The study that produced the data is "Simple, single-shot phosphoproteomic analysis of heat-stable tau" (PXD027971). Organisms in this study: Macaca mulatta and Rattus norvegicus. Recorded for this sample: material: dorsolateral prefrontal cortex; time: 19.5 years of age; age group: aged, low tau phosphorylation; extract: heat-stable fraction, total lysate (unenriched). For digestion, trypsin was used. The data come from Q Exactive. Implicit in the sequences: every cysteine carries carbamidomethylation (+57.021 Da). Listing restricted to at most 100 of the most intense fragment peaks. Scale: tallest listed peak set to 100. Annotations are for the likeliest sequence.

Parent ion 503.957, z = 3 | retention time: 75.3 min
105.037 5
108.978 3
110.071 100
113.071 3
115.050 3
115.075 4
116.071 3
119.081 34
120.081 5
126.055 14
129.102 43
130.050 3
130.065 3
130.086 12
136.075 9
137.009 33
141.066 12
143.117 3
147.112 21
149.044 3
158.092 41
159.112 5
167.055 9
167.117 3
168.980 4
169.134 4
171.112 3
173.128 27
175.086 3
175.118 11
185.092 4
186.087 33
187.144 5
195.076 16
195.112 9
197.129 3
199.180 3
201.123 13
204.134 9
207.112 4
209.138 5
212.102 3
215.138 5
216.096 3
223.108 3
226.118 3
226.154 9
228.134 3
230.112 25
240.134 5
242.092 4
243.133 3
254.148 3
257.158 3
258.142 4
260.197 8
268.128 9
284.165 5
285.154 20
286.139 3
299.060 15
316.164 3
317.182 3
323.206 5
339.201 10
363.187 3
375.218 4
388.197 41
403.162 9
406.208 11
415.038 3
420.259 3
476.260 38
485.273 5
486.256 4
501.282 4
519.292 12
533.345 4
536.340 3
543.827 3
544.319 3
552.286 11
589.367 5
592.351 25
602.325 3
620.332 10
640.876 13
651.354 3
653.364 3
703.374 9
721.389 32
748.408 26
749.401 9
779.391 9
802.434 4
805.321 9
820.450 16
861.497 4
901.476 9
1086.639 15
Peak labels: 147.11 (y1 +K), 552.29 (y5), 651.35 (y6 +V), 748.41 (y7 +P), 861.50 (y8 +L), 1086.64 (y10 +PK), 543.83 (y10²⁺), 592.35 (y11²⁺ +P), 640.88 (y12²⁺ +P), 230.11 (b2 +TQ), 129.10 (y1-H2O), 130.09 (y1-NH3), 212.10 (b2-H2O), 406.21 (b4-H2O), 254.15 (internal PVG), 323.21 (internal PPK), 420.26 (internal PPPK), 533.35 (internal PPPKL), 110.07 (imm. H)
Top candidate: TQPPPKLPVGPNHK - 99%
PTMs: none; Chemical formula: C69H112N20O18; Matched intensity: 31%; Bonds covered: 8 of 13; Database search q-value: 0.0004; Protein's organism: Macaca mulatta; Observed mass: 1508.849 Da